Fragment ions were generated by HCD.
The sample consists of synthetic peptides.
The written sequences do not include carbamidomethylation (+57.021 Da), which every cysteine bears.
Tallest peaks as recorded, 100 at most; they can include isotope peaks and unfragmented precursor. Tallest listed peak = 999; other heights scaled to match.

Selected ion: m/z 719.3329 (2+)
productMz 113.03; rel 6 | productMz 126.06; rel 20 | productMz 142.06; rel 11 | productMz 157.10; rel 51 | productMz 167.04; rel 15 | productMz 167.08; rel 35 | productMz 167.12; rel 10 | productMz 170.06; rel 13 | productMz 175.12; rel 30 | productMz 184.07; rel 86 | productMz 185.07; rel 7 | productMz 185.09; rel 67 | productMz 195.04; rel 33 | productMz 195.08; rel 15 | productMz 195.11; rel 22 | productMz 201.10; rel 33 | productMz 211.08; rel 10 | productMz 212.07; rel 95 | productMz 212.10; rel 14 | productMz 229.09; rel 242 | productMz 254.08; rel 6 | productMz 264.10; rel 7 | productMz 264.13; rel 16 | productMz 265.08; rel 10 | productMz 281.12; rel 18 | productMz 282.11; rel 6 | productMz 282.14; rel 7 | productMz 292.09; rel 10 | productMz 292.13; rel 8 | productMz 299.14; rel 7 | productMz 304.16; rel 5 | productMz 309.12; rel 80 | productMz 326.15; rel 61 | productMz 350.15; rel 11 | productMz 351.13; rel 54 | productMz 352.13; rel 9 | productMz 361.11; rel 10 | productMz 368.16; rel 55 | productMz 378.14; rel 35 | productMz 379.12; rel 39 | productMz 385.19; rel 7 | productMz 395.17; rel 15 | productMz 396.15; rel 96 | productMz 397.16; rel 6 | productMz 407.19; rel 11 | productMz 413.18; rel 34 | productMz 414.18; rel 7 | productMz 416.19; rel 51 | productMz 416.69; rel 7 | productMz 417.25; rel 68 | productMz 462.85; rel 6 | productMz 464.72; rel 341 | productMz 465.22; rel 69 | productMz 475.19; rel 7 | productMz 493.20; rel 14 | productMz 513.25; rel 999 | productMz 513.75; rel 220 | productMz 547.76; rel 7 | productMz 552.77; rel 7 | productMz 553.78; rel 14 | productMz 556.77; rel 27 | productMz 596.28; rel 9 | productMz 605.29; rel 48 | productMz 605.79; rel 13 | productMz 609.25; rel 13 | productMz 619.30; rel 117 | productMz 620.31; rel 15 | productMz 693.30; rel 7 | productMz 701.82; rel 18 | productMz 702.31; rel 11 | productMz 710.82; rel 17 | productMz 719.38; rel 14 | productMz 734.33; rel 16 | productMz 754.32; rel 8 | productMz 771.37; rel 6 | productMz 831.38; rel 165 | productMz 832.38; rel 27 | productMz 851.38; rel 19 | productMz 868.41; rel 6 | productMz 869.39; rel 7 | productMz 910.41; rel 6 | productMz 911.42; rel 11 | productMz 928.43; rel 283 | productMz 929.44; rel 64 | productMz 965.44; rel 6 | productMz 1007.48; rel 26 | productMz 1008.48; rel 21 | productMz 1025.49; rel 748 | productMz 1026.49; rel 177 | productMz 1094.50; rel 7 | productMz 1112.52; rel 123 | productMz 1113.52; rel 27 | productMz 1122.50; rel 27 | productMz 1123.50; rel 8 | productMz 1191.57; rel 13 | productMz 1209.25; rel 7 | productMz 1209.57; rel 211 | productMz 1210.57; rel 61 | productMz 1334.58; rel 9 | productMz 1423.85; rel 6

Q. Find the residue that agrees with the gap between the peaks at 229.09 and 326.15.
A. Here the gap is 97.06, a match for proline (P) with its residue mass of 97.05.

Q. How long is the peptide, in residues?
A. 13 amino acid residues.

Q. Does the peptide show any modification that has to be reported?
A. No modifications to list.

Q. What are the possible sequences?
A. NNPSPPPDSDLER (firm)

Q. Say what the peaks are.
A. 175.12 (y1+) | 304.16 (y2+) | 417.25 (y3+) | 619.30 (y5+) | 734.33 (y6+) | 831.38 (y7+) | 416.19 (y7++) | 928.43 (y8+) | 464.72 (y8++) | 1025.49 (y9+) | 513.25 (y9++) | 1112.52 (y10+) | 556.77 (y10++) | 1209.57 (y11+) | 605.29 (y11++) | 229.09 (b2+) | 326.15 (b3+) | 413.18 (b4+) | 407.19 (y7-H2O++) | 911.42 (y8-NH3+) | 1007.48 (y9-H2O+) | 1094.50 (y10-H2O+) | 547.76 (y10-H2O++) | 1191.57 (y11-H2O+) | 596.28 (y11-H2O++) | 211.08 (b2-H2O+) | 212.07 (b2-NH3+) | 309.12 (b3-NH3+) | 395.17 (b4-H2O+) | 396.15 (b4-NH3+) | 493.20 (b5-NH3+) | 201.10 (a2+) | 385.19 (a4+) | 710.82 (precursor-NH3++) | 157.10 (internal PS-CO) | 167.08 (internal PS-H2O) | 167.12 (internal PP-CO) | 185.09 (internal PS) | 195.11 (internal PP) | 212.10 (internal NP) | 264.13 (internal PSP-H2O) | 281.12 (internal NPS-H2O) | 282.14 (internal PSP) | 299.14 (internal NPS) | 609.25 (internal PPPDSD) | 397.16 (b4-NH3+ M+1) | 414.18 (b4+ M+1) | 416.69 (y7++ M+1) | 465.22 (y8++ M+1) | 513.75 (y9++ M+1) | 605.79 (y11++ M+1) | 620.31 (y5+ M+1) | 832.38 (y7+ M+1) | 929.44 (y8+ M+1) | 1008.48 (y9-H2O+ M+1) | 1026.49 (y9+ M+1) | 1113.52 (y10+ M+1) | 1210.57 (y11+ M+1)

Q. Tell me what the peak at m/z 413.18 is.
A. The annotation at m/z 413.18 is b4+, which stands for the first 4 residues (NNPS), charge 1+.

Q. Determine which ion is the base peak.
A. That's y9++ at m/z 513.25, in other words the last 9 residues (PPPDSDLER), charge 2+.

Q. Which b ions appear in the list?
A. b2, b3 and b4.